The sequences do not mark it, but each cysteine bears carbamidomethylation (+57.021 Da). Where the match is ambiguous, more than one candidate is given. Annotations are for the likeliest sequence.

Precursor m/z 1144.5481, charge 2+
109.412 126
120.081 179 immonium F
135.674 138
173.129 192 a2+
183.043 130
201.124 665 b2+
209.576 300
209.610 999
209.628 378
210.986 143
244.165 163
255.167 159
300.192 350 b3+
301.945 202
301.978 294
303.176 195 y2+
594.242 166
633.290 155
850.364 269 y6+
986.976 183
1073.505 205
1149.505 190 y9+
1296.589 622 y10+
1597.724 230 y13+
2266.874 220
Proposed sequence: SIVLDYSDVFDALCCNIQR (confidence 90%)
Monoisotopic mass: 2287.0613 Da
Precursor error: +8.9 ppm
Matched intensity: 42%
Bonds covered: 7 of 18
Neutral mass: 2287.082 Da

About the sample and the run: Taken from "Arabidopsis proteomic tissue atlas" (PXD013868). Sample: Arabidopsis thaliana. Sample conditions: strain: Columbia-0; genotype: wild type. The protease here was trypsin. Mass spectrometer: Q Exactive HF. Fragmentation method: HCD.